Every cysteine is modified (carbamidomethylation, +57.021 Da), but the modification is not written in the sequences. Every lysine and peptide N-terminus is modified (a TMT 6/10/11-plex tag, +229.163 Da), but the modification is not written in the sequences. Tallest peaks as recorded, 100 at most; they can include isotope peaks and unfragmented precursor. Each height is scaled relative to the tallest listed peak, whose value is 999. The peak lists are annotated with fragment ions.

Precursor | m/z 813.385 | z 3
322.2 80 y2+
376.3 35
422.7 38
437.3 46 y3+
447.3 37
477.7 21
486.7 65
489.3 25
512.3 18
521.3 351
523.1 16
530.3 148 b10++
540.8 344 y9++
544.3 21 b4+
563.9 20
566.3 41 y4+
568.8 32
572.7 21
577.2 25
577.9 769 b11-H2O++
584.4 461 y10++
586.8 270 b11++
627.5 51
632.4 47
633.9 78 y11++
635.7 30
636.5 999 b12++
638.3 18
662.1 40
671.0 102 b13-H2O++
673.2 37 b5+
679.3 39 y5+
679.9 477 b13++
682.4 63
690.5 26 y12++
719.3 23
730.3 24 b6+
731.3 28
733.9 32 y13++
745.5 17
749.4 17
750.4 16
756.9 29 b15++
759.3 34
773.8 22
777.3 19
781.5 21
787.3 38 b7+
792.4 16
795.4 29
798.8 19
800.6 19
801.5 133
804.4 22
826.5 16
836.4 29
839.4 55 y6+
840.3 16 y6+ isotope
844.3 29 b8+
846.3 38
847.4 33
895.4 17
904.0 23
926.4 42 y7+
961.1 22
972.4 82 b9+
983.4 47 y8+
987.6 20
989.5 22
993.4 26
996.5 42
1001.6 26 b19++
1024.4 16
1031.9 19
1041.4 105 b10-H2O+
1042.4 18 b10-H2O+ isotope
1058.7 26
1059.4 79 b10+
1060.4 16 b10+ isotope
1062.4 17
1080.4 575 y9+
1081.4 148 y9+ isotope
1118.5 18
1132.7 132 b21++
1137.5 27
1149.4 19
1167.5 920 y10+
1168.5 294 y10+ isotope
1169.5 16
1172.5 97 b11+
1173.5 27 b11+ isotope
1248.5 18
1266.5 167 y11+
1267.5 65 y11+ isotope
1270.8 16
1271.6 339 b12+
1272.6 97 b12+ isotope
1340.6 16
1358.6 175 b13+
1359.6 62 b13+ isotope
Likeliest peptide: AAGDEGGGQSLVSPGSCLEDFR 0.99
Modified residues: only the fixed ones
Formula: C98[13C]4H161N28[15N]O38S
Calculated mass: 2437.1383 Da
Intensity explained: 80%
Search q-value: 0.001
Neutral mass: 2437.133 Da
Cleavage: one end was not made by the enzyme
Stretches of unproven order: A1-D4

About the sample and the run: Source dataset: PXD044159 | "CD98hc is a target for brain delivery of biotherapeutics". Organism of origin: Homo sapiens. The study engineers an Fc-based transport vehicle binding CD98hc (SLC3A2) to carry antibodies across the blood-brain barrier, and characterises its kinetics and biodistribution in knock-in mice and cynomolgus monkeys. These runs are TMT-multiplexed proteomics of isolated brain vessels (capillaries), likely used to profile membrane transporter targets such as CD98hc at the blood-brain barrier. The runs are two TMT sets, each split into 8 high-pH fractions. Brain capillaries lysed in DDM buffer, sonicated, reduced/alkylated, TCA-precipitated, LysC/trypsin digested, TMT 10-plex labelled, pooled, high-pH reversed-phase fractionated into 8 fractions; LC-MS2/MS3 on Orbitrap Fusion. The proteins underwent trypsin digestion. The fragmentation method was CID, and the measurements were made on Orbitrap Fusion. Low-resolution MS/MS; allow 0.5 m/z on fragment masses.